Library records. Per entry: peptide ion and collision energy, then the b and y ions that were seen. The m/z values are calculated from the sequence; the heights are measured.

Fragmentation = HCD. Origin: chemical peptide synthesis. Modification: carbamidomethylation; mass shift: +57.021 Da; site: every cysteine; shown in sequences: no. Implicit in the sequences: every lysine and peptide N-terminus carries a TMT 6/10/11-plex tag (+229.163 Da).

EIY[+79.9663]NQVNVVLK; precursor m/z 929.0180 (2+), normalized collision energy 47
359.2128	100	b1
376.2757	55	y1
472.2969	41	b2
489.3598	29	y2
588.4282	14	y3
687.4966	3	y4
715.3265	13	b3
801.5396	4	y5
829.3694	14	b4
957.4280	15	b5
1056.4965	3	b6
1170.5394	5	b7

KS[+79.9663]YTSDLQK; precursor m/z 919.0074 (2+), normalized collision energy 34
376.2757	65	y1
504.3343	26	y2
587.4281	56	b1
610.8019	4	b6²⁺
617.4184	100	y3
731.3732	33	b8²⁺
732.4453	9	y4
1083.5884	25	y7
1220.5964	10	b6

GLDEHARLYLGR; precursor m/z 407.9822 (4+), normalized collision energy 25
175.1190	4	y1
232.1404	11	y2
287.1917	6	b1
329.1945	40	y8³⁺
336.8523	6	b7³⁺
345.2245	17	y3
372.2087	43	y9³⁺
389.2401	11	y6²⁺
391.2057	6	b5²⁺
400.2757	13	b2
410.5510	2	y10³⁺
424.7587	79	y7²⁺
428.9015	4	b9³⁺
493.2881	43	y8²⁺
504.7748	2	b7²⁺
508.2878	9	y4
515.3027	100	b3
557.8094	9	y9²⁺
561.3169	2	b8²⁺
615.3229	6	y10²⁺
621.3719	4	y5
642.8485	4	b9²⁺
644.3453	23	b4